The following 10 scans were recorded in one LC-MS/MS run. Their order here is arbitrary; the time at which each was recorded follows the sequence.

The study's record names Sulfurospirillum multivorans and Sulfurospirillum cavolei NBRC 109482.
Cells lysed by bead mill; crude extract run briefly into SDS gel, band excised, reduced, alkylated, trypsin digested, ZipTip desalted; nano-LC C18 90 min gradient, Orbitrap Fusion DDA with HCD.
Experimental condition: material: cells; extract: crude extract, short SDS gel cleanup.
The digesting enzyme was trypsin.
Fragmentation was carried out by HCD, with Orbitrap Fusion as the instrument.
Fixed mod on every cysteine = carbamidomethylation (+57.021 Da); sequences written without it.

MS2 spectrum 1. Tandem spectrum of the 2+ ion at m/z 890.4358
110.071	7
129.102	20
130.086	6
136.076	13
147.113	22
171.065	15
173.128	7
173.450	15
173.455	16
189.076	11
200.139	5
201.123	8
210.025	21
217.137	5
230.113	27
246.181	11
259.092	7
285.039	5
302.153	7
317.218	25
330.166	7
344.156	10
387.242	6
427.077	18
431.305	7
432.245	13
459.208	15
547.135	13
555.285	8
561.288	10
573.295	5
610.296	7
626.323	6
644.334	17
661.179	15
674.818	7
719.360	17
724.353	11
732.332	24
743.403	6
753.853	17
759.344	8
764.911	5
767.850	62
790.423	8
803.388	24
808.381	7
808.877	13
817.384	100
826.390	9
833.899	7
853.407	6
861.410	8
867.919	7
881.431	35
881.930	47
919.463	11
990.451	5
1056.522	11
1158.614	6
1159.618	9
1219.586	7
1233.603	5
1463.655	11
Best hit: NLDRYKEHYEDAVK (firm)
Annotated peaks:
m/z 110.071: H immonium
m/z 129.102: y(1)-18
m/z 130.086: y(1)-17
m/z 136.076: Y immonium
m/z 147.113: y(1)
m/z 200.139: a(2)
m/z 246.181: y(2)
m/z 317.218: y(3)
m/z 432.245: y(4)
m/z 561.288: y(5)
m/z 610.296: b(9)^2
m/z 674.818: b(10)^2
m/z 719.360: y(11)^2
m/z 724.353: y(6)
m/z 732.332: b(11)^2
m/z 767.850: b(12)^2
m/z 790.423: b(6)
m/z 808.381: b(13)-18^2
m/z 808.877: b(13)-17^2
m/z 817.384: b(13)^2
m/z 861.410: y(7)
m/z 881.431: precursor-18^2
m/z 881.930: precursor-17^2
m/z 919.463: b(7)
m/z 990.451: y(8)
m/z 1056.522: b(8)
m/z 1219.586: b(9)
m/z 1463.655: b(11)
Retention time: 31.4 min

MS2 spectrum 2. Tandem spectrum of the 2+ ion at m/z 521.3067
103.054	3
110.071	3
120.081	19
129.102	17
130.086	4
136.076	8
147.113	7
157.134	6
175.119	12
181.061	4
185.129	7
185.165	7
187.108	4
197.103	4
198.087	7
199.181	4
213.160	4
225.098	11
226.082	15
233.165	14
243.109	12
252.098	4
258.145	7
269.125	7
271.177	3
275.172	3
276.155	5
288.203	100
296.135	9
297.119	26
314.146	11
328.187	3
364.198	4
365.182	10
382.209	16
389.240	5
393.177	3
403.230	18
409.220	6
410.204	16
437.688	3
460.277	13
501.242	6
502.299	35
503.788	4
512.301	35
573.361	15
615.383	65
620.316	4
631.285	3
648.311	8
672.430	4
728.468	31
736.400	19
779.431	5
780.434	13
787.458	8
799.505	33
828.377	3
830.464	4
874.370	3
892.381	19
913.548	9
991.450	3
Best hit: QNALLVDLR (firm)
Annotated peaks:
m/z 157.134: int. AL-28
m/z 175.119: y(1)
m/z 185.129: int. AL
m/z 185.165: int. LV-28
m/z 213.160: int. LV
m/z 225.098: b(2)-18
m/z 226.082: b(2)-17
m/z 243.109: b(2)
m/z 271.177: y(2)-17
m/z 288.203: y(2)
m/z 296.135: b(3)-18
m/z 297.119: b(3)-17
m/z 314.146: b(3)
m/z 328.187: int. LVD
m/z 403.230: y(3)
m/z 409.220: b(4)-18
m/z 410.204: b(4)-17
m/z 502.299: y(4)
m/z 512.301: precursor-18^2
m/z 615.383: y(5)
m/z 728.468: y(6)
m/z 736.400: b(7)-18
m/z 799.505: y(7)
m/z 913.548: y(8)
Likely co-fragmented peptide: QRESFEDVIALEK (3+, m/z 521.94): y(1) 147.113, y(2) 276.155, y(3) 389.240, y(4) 460.277, b(4) 501.242, y(5) 573.361, b(5) 648.311, y(6) 672.430, y(7) 787.458, b(7) 892.381, b(8) 991.450
Retention time: 49.5 min

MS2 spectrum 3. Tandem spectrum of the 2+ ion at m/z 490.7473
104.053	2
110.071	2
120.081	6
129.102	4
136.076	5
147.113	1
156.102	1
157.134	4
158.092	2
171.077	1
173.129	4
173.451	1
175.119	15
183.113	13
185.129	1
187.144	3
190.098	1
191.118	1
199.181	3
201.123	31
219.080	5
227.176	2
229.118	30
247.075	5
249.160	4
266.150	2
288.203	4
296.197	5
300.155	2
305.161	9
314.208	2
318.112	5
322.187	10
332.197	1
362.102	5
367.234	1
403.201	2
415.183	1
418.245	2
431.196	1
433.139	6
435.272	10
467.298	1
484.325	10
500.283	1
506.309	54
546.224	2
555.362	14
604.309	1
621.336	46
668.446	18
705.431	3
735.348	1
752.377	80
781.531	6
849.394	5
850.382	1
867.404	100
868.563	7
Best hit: IDMDAIFR (firm)
Annotated peaks:
m/z 104.053: M immonium
m/z 120.081: F immonium
m/z 157.134: int. AI-28
m/z 158.092: y(1)-17
m/z 175.119: y(1)
m/z 185.129: int. AI
m/z 201.123: a(2)
m/z 219.080: int. DM-28
m/z 229.118: b(2)
m/z 247.075: int. DM
m/z 300.155: int. DAI
m/z 305.161: y(2)-17
m/z 318.112: int. MDA
m/z 322.187: y(2)
m/z 332.197: int. AIF
m/z 362.102: int. DMD
m/z 418.245: y(3)-17
m/z 431.196: int. MDAI
m/z 433.139: int. DMDA
m/z 435.272: y(3)
m/z 506.309: y(4)
m/z 546.224: b(5)
m/z 604.309: y(5)-17
m/z 621.336: y(5)
m/z 735.348: y(6)-17
m/z 752.377: y(6)
m/z 849.394: y(7)-18
m/z 850.382: y(7)-17
m/z 867.404: y(7)
Likely co-fragmented peptide: LSILAPLVR (2+, m/z 491.33): b(3) 314.208, y(4) 484.325, y(5) 555.362, y(6) 668.446, y(7) 781.531, y(8) 868.563
Retention time: 61.5 min

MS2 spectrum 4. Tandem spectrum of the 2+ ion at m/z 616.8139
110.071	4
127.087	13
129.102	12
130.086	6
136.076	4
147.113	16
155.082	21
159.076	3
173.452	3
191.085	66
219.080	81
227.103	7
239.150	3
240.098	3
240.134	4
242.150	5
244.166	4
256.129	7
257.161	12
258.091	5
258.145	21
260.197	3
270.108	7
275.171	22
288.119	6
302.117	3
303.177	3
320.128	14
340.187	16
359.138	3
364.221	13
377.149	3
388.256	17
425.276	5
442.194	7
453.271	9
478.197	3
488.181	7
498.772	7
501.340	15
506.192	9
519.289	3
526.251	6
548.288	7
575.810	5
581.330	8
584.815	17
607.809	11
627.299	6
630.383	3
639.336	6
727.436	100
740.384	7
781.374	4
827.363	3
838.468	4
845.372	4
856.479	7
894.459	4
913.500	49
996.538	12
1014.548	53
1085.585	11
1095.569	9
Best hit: M[+15.9949]ATGEPELIQK (firm)
Annotated peaks:
m/z 129.102: y(1)-18
m/z 130.086: y(1)-17
m/z 147.113: y(1)
m/z 155.082: b(2)-64
m/z 159.076: int. TG
m/z 191.085: a(2)
m/z 219.080: b(2)
m/z 227.103: int. EP
m/z 242.150: int. IQ
m/z 256.129: b(3)-64
m/z 257.161: y(2)-18
m/z 258.145: y(2)-17
m/z 270.108: int. TGE-18
m/z 275.171: y(2)
m/z 288.119: int. TGE
m/z 302.117: b(3)-18
m/z 320.128: b(3)
m/z 340.187: int. PEL
m/z 359.138: b(4)-18
m/z 364.221: y(6)^2
m/z 377.149: b(4)
m/z 388.256: y(3)
m/z 442.194: b(5)-64
m/z 453.271: int. PELI
m/z 478.197: a(5)
m/z 488.181: b(5)-18
m/z 498.772: y(9)-18^2
m/z 501.340: y(4)
m/z 506.192: b(5)
m/z 581.330: int. PELIQ
m/z 584.815: precursor-64^2
m/z 607.809: precursor-18^2
m/z 630.383: y(5)
m/z 727.436: y(6)
m/z 781.374: b(8)-64
m/z 827.363: b(8)-18
m/z 838.468: y(7)-18
m/z 845.372: b(8)
m/z 856.479: y(7)
m/z 894.459: b(9)-64
m/z 913.500: y(8)
m/z 996.538: y(9)-18
m/z 1014.548: y(9)
m/z 1085.585: y(10)
Retention time: 29.6 min

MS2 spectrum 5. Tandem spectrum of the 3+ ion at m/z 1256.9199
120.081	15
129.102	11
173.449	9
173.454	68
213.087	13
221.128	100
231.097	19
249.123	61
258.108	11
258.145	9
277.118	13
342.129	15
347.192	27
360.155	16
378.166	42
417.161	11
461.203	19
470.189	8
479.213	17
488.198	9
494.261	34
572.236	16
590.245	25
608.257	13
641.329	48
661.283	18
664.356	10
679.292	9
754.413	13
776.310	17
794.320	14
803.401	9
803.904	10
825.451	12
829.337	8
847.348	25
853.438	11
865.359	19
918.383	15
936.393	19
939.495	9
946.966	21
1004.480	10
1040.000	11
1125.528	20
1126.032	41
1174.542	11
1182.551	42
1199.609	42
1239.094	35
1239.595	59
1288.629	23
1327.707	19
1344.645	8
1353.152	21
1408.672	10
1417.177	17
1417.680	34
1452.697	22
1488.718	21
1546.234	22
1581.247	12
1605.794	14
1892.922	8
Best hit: TFETEADAAQEVLNGNADGMVYDKPYNAIFFAEK (firm)
Annotated peaks:
m/z 120.081: F immonium
m/z 129.102: y(1)-18
m/z 213.087: int. ET-18
m/z 221.128: a(2)
m/z 231.097: int. ET
m/z 249.123: b(2)
m/z 258.108: int. QE
m/z 258.145: y(2)-18
m/z 277.118: int. FE
m/z 347.192: y(3)
m/z 360.155: b(3)-18
m/z 378.166: b(3)
m/z 417.161: int. TEAD
m/z 461.203: b(4)-18
m/z 479.213: b(4)
m/z 494.261: y(4)
m/z 590.245: b(5)-18
m/z 608.257: b(5)
m/z 641.329: y(5)
m/z 661.283: b(6)-18
m/z 664.356: y(11)^2
m/z 679.292: b(6)
m/z 754.413: y(6)
m/z 776.310: b(7)-18
m/z 794.320: b(7)
m/z 803.401: y(13)^2
m/z 803.904: y(13)^2 isotope
m/z 825.451: y(7)
m/z 847.348: b(8)-18
m/z 865.359: b(8)
m/z 918.383: b(9)-18
m/z 936.393: b(9)
m/z 939.495: y(8)
m/z 946.966: y(16)^2
m/z 1004.480: y(17)^2
m/z 1040.000: y(18)^2
m/z 1125.528: y(20)^2
m/z 1126.032: y(20)^2 isotope
m/z 1182.551: y(21)^2
m/z 1199.609: y(10)
m/z 1239.094: y(22)^2
m/z 1239.595: y(22)^2 isotope
m/z 1288.629: y(23)^2
m/z 1327.707: y(11)
m/z 1344.645: y(24)-17^2
m/z 1353.152: y(24)^2
m/z 1408.672: y(25)-17^2
m/z 1417.177: y(25)^2
m/z 1417.680: y(25)^2 isotope
m/z 1452.697: y(26)^2
m/z 1581.247: y(29)^2
m/z 1605.794: y(13)
m/z 1892.922: y(16)
Retention time: 81.8 min

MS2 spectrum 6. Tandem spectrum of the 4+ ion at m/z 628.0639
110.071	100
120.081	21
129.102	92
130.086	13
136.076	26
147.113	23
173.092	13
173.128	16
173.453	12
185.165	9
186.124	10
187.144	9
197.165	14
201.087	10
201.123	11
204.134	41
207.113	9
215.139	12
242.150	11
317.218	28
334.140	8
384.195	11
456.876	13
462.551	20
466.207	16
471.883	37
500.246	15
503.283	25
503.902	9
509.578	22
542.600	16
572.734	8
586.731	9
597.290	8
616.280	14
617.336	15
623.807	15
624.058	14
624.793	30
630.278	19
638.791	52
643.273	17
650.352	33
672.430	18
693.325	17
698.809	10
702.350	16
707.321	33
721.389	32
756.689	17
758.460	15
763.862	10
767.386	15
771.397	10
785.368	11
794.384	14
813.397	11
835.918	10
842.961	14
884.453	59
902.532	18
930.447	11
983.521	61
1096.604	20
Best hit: KIDMVDHEGNHHIVYAFGEIGK (firm)
Annotated peaks:
m/z 110.071: H immonium
m/z 120.081: F immonium
m/z 129.102: y(1)-18
m/z 130.086: y(1)-17
m/z 136.076: Y immonium
m/z 147.113: y(1)
m/z 186.124: y(2)-18
m/z 204.134: y(2)
m/z 317.218: y(3)
m/z 334.140: int. FGE
m/z 471.883: b(12)^3
m/z 503.283: y(5)
m/z 509.578: b(13)^3
m/z 542.600: b(14)^3
m/z 617.336: y(11)^2
m/z 623.807: precursor-17^4
m/z 624.058: precursor-17^4 isotope
m/z 630.278: b(11)-17^2
m/z 638.791: b(11)^2
m/z 650.352: y(6)
m/z 698.809: b(12)-17^2
m/z 702.350: b(6)
m/z 707.321: b(12)^2
m/z 721.389: y(7)
m/z 756.689: y(20)^3
m/z 763.862: b(13)^2
m/z 771.397: y(14)^2
m/z 794.384: y(21)^3
m/z 813.397: b(14)^2
m/z 835.918: y(15)^2
m/z 884.453: y(8)
m/z 930.447: b(16)^2
m/z 983.521: y(9)
m/z 1096.604: y(10)
Retention time: 59.2 min

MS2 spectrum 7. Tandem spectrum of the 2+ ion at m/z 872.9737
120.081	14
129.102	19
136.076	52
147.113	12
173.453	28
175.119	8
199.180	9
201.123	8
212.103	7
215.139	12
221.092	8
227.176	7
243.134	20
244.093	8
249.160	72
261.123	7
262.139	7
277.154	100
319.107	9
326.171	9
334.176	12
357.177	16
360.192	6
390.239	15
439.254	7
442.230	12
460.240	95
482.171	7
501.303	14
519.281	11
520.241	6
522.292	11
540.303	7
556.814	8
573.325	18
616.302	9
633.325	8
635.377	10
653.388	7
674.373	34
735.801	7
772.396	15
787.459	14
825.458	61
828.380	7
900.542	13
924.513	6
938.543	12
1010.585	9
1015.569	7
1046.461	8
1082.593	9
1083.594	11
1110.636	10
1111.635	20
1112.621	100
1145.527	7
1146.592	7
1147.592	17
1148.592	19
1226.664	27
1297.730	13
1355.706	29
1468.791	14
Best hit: YLIENPDLITLPTDK (firm)
Annotated peaks:
m/z 129.102: y(1)-18
m/z 136.076: Y immonium
m/z 147.113: y(1)
m/z 199.180: int. LI-28
m/z 212.103: int. NP
m/z 215.139: int. IT
m/z 227.176: int. LI
m/z 243.134: int. IE
m/z 244.093: int. EN
m/z 249.160: a(2)
m/z 262.139: y(2)
m/z 277.154: b(2)
m/z 326.171: int. PDL
m/z 357.177: int. IEN
m/z 390.239: b(3)
m/z 439.254: int. PDLI
m/z 442.230: y(4)-18
m/z 460.240: y(4)
m/z 519.281: b(4)
m/z 540.303: int. PDLIT
m/z 556.814: y(10)^2
m/z 573.325: y(5)
m/z 616.302: b(5)-17
m/z 633.325: b(5)
m/z 653.388: int. PDLITL
m/z 674.373: y(6)
m/z 787.459: y(7)
m/z 828.380: b(7)-17
m/z 900.542: y(8)
m/z 1015.569: y(9)
m/z 1112.621: y(10)
m/z 1226.664: y(11)
m/z 1355.706: y(12)
m/z 1468.791: y(13)
Retention time: 68.3 min

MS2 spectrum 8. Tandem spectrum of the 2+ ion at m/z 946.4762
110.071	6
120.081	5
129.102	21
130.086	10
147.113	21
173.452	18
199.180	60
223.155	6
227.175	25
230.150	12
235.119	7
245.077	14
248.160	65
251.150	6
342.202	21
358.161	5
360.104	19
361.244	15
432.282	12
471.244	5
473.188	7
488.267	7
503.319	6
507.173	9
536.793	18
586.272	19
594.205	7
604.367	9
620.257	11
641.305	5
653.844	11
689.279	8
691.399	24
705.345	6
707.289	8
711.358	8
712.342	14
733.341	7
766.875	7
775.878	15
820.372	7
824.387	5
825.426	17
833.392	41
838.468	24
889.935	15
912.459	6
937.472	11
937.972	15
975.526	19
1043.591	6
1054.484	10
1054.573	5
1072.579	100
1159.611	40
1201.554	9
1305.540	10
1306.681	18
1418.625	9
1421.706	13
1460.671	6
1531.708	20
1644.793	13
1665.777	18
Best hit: LIDEDFSPHFSTAAITK (firm)
Annotated peaks:
m/z 110.071: H immonium
m/z 120.081: F immonium
m/z 129.102: y(1)-18
m/z 130.086: y(1)-17
m/z 147.113: y(1)
m/z 199.180: a(2)
m/z 227.175: b(2)
m/z 230.150: y(2)-18
m/z 235.119: int. PH
m/z 245.077: int. DE
m/z 248.160: y(2)
m/z 342.202: b(3)
m/z 358.161: int. IDE
m/z 360.104: int. DED
m/z 361.244: y(3)
m/z 432.282: y(4)
m/z 471.244: b(4)
m/z 473.188: int. IDED
m/z 488.267: y(9)^2
m/z 503.319: y(5)
m/z 507.173: int. DEDF
m/z 536.793: y(10)^2
m/z 586.272: b(5)
m/z 604.367: y(6)
m/z 641.305: int. PHFSTA
m/z 653.844: y(12)^2
m/z 691.399: y(7)
m/z 705.345: a(6)
m/z 711.358: y(13)^2
m/z 733.341: b(6)
m/z 766.875: y(14)-18^2
m/z 775.878: y(14)^2
m/z 820.372: b(7)
m/z 824.387: y(15)-18^2
m/z 833.392: y(15)^2
m/z 838.468: y(8)
m/z 889.935: y(16)^2
m/z 937.472: precursor-18^2
m/z 937.972: precursor-17^2
m/z 975.526: y(9)
m/z 1054.484: b(9)
m/z 1054.573: y(10)-18
m/z 1072.579: y(10)
m/z 1159.611: y(11)
m/z 1201.554: b(10)
m/z 1306.681: y(12)
m/z 1421.706: y(13)
m/z 1460.671: b(13)
m/z 1531.708: b(14)
m/z 1644.793: b(15)
m/z 1665.777: y(15)
Retention time: 56.1 min

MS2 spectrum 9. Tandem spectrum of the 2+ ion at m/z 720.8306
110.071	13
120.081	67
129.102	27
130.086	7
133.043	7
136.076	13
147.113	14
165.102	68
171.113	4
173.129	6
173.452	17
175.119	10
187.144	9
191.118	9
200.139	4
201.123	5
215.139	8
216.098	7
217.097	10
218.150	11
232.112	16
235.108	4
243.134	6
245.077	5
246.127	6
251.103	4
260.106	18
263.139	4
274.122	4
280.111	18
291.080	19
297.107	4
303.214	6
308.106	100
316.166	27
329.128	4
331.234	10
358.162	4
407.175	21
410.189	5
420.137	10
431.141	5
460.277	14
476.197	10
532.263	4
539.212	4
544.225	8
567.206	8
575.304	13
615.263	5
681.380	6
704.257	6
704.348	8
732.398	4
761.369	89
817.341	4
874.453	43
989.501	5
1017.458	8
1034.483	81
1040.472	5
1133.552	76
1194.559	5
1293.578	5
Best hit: FCVCIGEDELAK (firm)
Annotated peaks:
m/z 120.081: F immonium
m/z 129.102: y(1)-18
m/z 130.086: y(1)-17
m/z 133.043: C(cam) immonium
m/z 147.113: y(1)
m/z 171.113: int. IG
m/z 200.139: y(2)-18
m/z 201.123: y(2)-17
m/z 215.139: int. EL-28
m/z 218.150: y(2)
m/z 232.112: int. CV-28
m/z 243.134: int. EL
m/z 245.077: int. ED
m/z 246.127: int. CI-28
m/z 260.106: int. CV
m/z 274.122: int. CI
m/z 280.111: a(2)
m/z 308.106: b(2)
m/z 331.234: y(3)
m/z 358.162: int. DEL
m/z 407.175: b(3)
m/z 420.137: int. CVC
m/z 431.141: int. GEDE
m/z 460.277: y(4)
m/z 539.212: a(4)
m/z 567.206: b(4)
m/z 575.304: y(5)
m/z 704.348: y(6)
m/z 761.369: y(7)
m/z 874.453: y(8)
m/z 1017.458: y(9)-17
m/z 1034.483: y(9)
m/z 1133.552: y(10)
m/z 1293.578: y(11)
Retention time: 54.1 min

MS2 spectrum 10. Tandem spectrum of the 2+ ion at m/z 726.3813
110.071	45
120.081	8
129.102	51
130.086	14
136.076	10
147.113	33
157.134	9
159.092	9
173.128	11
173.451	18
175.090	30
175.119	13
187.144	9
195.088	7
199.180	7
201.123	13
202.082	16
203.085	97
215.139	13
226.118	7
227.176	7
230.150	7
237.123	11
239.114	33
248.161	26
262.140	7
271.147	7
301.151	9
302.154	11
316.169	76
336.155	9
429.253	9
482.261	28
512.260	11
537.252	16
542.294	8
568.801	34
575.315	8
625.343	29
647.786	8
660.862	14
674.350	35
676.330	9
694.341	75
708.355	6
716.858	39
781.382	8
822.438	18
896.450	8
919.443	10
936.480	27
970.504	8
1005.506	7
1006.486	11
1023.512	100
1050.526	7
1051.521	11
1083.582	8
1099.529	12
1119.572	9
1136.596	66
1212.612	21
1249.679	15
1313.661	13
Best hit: MAILSNKPDSFTK (firm)
Annotated peaks:
m/z 120.081: F immonium
m/z 129.102: y(1)-18
m/z 130.086: y(1)-17
m/z 147.113: y(1)
m/z 173.128: int. LS-28
m/z 175.090: a(2)
m/z 199.180: int. IL-28
m/z 201.123: int. LS
m/z 202.082: int. SN
m/z 203.085: b(2)
m/z 227.176: int. IL
m/z 230.150: y(2)-18
m/z 248.161: y(2)
m/z 316.169: b(3)
m/z 336.155: int. SFT
m/z 429.253: b(4)
m/z 482.261: y(4)
m/z 512.260: y(9)^2
m/z 568.801: y(10)^2
m/z 625.343: y(11)^2
m/z 660.862: y(12)^2
m/z 676.330: y(6)-18
m/z 694.341: y(6)
m/z 822.438: y(7)
m/z 936.480: y(8)
m/z 970.504: b(9)
m/z 1005.506: y(9)-18
m/z 1006.486: y(9)-17
m/z 1023.512: y(9)
m/z 1119.572: y(10)-17
m/z 1136.596: y(10)
m/z 1249.679: y(11)
Retention time: 38.3 min